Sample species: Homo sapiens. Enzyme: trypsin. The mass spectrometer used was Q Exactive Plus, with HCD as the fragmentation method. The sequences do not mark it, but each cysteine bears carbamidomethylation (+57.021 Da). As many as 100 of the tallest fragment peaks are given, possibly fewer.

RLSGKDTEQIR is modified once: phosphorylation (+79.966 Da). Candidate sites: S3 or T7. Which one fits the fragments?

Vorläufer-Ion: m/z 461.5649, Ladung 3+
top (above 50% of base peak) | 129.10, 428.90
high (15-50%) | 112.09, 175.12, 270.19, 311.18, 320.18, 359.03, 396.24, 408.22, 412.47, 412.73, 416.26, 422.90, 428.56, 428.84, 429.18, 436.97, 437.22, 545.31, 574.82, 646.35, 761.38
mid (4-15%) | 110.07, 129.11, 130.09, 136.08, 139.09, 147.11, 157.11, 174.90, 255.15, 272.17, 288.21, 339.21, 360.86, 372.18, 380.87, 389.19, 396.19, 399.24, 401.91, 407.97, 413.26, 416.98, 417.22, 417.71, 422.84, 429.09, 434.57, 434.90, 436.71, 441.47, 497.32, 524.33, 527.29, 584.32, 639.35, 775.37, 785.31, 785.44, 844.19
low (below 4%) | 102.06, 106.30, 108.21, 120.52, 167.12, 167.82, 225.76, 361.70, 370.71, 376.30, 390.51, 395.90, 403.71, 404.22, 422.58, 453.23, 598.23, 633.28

y5 at 646.35 and y6 at 761.38: consistent with S3, not with T7. Assigned site S3: RLS(ph)GKDTEQIR.

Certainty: 0.99
Interpreted peaks: 102.06 imm E, 112.09 imm R-NH3, 129.11 a1, 157.11 y1-H2O, 175.12 y1, 270.19 b2, 288.21 y2, 320.18 b6-H3PO4++, 339.21 b3-H3PO4, 370.71 b7-H3PO4++, 372.18 y6-H2O++, 396.24 b4-H3PO4, 399.24 y3-NH3, 416.26 y3, 428.90 p-H3PO4+++, 524.33 b5-H3PO4, 527.29 y4-H2O, 545.31 y4, 639.35 b6-H3PO4, 646.35 y5, 761.38 y6